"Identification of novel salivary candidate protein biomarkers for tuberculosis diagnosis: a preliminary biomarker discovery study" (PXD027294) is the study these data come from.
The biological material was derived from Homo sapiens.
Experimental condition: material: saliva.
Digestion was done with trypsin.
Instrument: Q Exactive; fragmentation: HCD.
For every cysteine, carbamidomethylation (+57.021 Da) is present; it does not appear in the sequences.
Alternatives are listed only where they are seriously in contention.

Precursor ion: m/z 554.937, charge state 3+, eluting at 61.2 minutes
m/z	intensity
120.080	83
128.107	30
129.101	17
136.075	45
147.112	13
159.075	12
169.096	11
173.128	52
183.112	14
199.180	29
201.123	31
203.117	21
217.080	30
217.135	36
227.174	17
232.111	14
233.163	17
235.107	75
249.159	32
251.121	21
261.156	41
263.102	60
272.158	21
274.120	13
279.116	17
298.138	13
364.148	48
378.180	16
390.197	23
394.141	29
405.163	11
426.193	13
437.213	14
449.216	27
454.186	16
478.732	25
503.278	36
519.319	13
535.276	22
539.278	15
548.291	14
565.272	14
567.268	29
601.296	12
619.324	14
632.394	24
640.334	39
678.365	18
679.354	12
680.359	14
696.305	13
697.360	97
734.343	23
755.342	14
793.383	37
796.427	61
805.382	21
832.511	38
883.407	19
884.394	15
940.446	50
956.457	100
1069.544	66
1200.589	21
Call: VTDFMLCVGHLEGGK
Assignment confidence: 0.99
Could also be: none
PTMs: only the fixed ones | Chemical formula: C72H115N19O22S2 | Matched intensity: 60% | Backbone bonds with an ion: 11 of 14 | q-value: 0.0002 | Precursor neutral mass: 1661.789 Da
Fragment assignments:
120.080	83	imm F
128.107	30	n/a
129.101	17	y1-H2O
136.075	45	n/a
147.112	13	y1
159.075	12	n/a
169.096	11	n/a
173.128	52	a2
183.112	14	b2-H2O
199.180	29	n/a
201.123	31	b2
203.117	21	n/a
217.080	30	TD internal
217.135	36	n/a
227.174	17	n/a
232.111	14	n/a
233.163	17	n/a
235.107	75	DF-CO internal
249.159	32	n/a
251.121	21	FM-CO internal
261.156	41	y3
263.102	60	DF internal
272.158	21	n/a
274.120	13	LC internal
279.116	17	FM internal
298.138	13	b3-H2O
364.148	48	TDF internal
378.180	16	n/a
390.197	23	y4
394.141	29	DFM internal
405.163	11	MLC internal
426.193	13	n/a
437.213	14	GHLE internal
449.216	27	n/a
454.186	16	CVGH internal
478.732	25	y9 2+
503.278	36	y5
519.319	13	n/a
535.276	22	y10 2+
539.278	15	n/a
548.291	14	n/a
565.272	14	n/a
567.268	29	n/a
601.296	12	n/a
619.324	14	n/a
632.394	24	n/a
640.334	39	y6
678.365	18	n/a
679.354	12	y7-H2O
680.359	14	n/a
696.305	13	n/a
697.360	97	y7
734.343	23	n/a
755.342	14	n/a
793.383	37	n/a
796.427	61	y8
805.382	21	n/a
832.511	38	n/a
883.407	19	n/a
884.394	15	n/a
940.446	50	n/a
956.457	100	y9
1069.544	66	y10
1200.589	21	y11